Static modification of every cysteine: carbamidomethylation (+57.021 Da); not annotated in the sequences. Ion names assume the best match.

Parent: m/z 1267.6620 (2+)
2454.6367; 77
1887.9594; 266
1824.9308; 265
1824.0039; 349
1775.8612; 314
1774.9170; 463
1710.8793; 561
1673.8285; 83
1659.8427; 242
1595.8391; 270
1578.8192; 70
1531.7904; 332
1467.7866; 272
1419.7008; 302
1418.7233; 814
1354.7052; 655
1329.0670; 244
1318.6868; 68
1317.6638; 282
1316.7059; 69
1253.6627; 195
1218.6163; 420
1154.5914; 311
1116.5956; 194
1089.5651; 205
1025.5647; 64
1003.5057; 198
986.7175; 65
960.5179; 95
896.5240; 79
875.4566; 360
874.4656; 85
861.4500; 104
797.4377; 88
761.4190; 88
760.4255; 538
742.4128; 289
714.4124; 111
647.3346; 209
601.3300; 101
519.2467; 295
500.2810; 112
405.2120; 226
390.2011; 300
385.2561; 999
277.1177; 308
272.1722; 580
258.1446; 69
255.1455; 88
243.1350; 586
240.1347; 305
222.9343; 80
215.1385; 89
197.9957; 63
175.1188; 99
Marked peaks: [(175.1188, "y1 +R"), (272.1722, "y2 +P"), (385.2561, "y3 +I"), (500.2810, "y4 +D"), (601.3300, "y5 +T"), (714.4124, "y6 +L"), (861.4500, "y7 +M(ox)"), (960.5179, "y8 +V"), (1089.5651, "y9 +E"), (1218.6163, "y10 +E"), (1317.6638, "y11 +V"), (1418.7233, "y12 +T"), (1531.7904, "y13 +I"), (1659.8427, "y14 +Q"), (1774.9170, "y15 +D"), (1887.9594, "y16 +L"), (243.1350, "b2 +IE"), (390.2011, "b3 +F"), (519.2467, "b4 +E"), (647.3346, "b5 +K"), (760.4255, "b6 +L"), (875.4566, "b7 +D"), (1003.5057, "b8 +Q"), (1116.5956, "b9 +I"), (1316.7059, "b11 +TV"), (255.1455, "y2-NH3"), (896.5240, "y8-CH4SO"), (1025.5647, "y9-CH4SO"), (1710.8793, "y15-CH4SO"), (742.4128, "b6-H2O"), (215.1385, "a2"), (240.1347, "int. EK-H2O"), (258.1446, "int. EK"), (277.1177, "int. EF"), (405.2120, "int. FEK")]
Peptide: IEFEKLDQITVEEVM(ox)LTDIPR, confident, 99%
Elemental formula: C112H184N26O38S; Monoisotopic mass: 2533.2986 Da; Intensity explained: 72%; Cleavages seen: 19 of 20; Source protein: Cyclic di-AMP receptor B (darB, O31698); Taxon: Bacillus subtilis; Observed mass: 2533.309 Da

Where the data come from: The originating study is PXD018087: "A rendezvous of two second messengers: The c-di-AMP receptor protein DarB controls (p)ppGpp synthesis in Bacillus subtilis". Organism(s): Bacillus subtilis subsp. subtilis str. 168. The study sought binding partners of the c-di-AMP receptor protein DarB in Bacillus subtilis. His-tagged DarB immobilised on a Ni-NTA column was incubated with B. subtilis crude extract, with an empty vector column as control. In vivo, Strep-tagged DarB or an empty vector was enriched from cells grown at low or high potassium, and co-eluting proteins were identified by LC-MS/MS of gel bands. Experimental condition: strain: 168; material: affinity pull-down eluate; extract: SDS-PAGE gel band, in-gel trypsin digest. enzyme=trypsin. Fragmentation method: HCD.